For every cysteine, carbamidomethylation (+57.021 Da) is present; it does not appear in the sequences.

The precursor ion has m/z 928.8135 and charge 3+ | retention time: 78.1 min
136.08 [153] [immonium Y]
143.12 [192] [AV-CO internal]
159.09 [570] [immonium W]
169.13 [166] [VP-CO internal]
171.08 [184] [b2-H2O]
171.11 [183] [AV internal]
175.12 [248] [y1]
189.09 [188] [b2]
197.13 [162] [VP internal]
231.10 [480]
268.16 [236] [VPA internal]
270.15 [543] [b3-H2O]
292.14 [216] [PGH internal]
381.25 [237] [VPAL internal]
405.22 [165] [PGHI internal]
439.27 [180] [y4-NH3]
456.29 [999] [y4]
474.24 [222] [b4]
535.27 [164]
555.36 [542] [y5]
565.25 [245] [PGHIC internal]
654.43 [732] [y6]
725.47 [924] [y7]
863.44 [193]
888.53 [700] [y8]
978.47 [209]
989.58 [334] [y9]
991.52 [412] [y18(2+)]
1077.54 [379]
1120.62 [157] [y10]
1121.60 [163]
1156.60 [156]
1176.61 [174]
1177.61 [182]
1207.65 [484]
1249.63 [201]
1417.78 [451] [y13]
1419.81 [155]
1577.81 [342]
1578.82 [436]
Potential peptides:
* TSVWTVEPGHICPISMTYAVVPALR (high)
Modifications: only the fixed ones
Formula: C126H198N32O35S2
Error: +1.7 ppm
Share of listed intensity explained: 72%
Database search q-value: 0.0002
From protein: Acyl-CoA dehydrogenase (fadE8, A0A655AFW7)
Residues: 118-142
Species: Mycobacterium tuberculosis
Observed mass: 2783.419 Da

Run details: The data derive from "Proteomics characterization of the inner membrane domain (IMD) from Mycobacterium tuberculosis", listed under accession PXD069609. Organism of origin: Mycobacterium tuberculosis TBR27. Experimental condition: material: inner membrane domain fraction; medium: Middlebrook 7H9 with OADC. Digestion: trypsin. Instrument: Q Exactive.